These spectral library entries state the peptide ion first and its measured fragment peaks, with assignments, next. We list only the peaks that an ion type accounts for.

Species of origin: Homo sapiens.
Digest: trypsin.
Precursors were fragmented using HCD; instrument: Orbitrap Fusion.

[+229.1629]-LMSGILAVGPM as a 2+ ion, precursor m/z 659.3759
#1 104.053	3 "immonium M"
#2 150.058	2 "y1"
#3 155.082	32 "int. GP"
#4 230.170	16 "tag ion"
#5 247.111	100 "y2"
#6 254.150	2 "int. VGP"
#7 286.122	2 "y3-H2O"
#8 304.132	36 "y3"
#9 315.259	2 "a1"
#10 343.254	11 "b1"
#11 403.202	3 "y4"
#12 474.295	10 "b2"
#13 561.327	11 "b3"
#14 590.351	15 "a4"
#15 618.349	24 "b4"
#16 650.373	3 "parent-H2O++"
#17 703.435	43 "a5"
#18 731.433	71 "b5"
#19 816.523	12 "a6"
#20 844.518	61 "b6"
#21 915.555	89 "b7"
#22 986.625	6 "a8"
#23 1014.625	25 "b8"
#24 1071.648	18 "b9"
Match probability: 0.99

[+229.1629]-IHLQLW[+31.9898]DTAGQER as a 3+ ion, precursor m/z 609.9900
#1 101.071	17 "immonium Q"
#2 110.071	14 "immonium H"
#3 175.119	15 "y1"
#4 230.170	33 "tag ion"
#5 240.660	14 "b2++"
#6 242.150	7 "int. LQ"
#7 297.202	10 "b3++"
#8 304.162	4 "y2"
#9 315.259	11 "a1"
#10 343.254	28 "b1"
#11 361.231	53 "b4++"
#12 417.773	7 "b5++"
#13 452.319	8 "a2"
#14 472.215	4 "y4-NH3"
#15 480.313	100 "b2"
#16 489.242	27 "y4"
#17 526.809	6 "b6++"
#18 560.278	31 "y5"
#19 565.401	8 "a3"
#20 575.809	5 "b7-NH3++"
#21 584.320	10 "b7++"
#22 593.398	52 "b3"
#23 604.316	6 "parent-NH3+++"
#24 625.842	5 "b8-H2O++"
#25 661.327	48 "y6"
#26 776.354	47 "y7"
#27 834.541	9 "b5"
#28 977.397	21 "y8-NH3"
#29 994.424	37 "y8"
#30 1107.507	36 "y9"
#31 1218.539	9 "y10-NH3"
#32 1235.566	5 "y10"
Match probability: 0.90

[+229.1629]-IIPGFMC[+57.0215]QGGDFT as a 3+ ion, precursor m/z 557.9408
#1 101.071	4 "immonium Q"
#2 102.055	9 "y1-H2O"
#3 104.053	22 "immonium M"
#4 120.066	37 "y1"
#5 120.081	100 "immonium F"
#6 133.043	16 "immonium C(cam)"
#7 173.056	2 "int. GD"
#8 230.077	4 "int. GGD"
#9 230.170	11 "tag ion"
#10 249.124	5 "y2-H2O"
#11 267.134	5 "y2"
#12 289.096	16 "int. C[+57.0215]Q"
#13 292.078	6 "int. MC[+57.0215]"
#14 302.150	3 "int. PGF"
#15 315.259	5 "a1"
#16 343.254	27 "b1"
#17 346.118	5 "int. C[+57.0215]QG"
#18 358.136	8 "int. QGGD"
#19 364.151	3 "y3-H2O"
#20 377.145	2 "int. GGDF"
#21 403.138	2 "int. C[+57.0215]QGG"
#22 421.172	2 "y4-H2O"
#23 428.344	5 "a2"
#24 456.338	75 "b2"
#25 478.193	6 "y5-H2O"
#26 553.388	2 "b3"
#27 582.419	3 "a4"
#28 593.223	2 "int. PGFMC[+57.0215]"
#29 610.413	66 "b4"
#30 729.487	26 "a5"
#31 757.482	86 "b5"
#32 766.284	2 "y7-H2O"
#33 860.529	6 "a6"
#34 888.522	43 "b6"
#35 1020.559	4 "a7"
#36 1048.551	10 "b7"
#37 1405.670	2 "b11"
Match probability: 0.99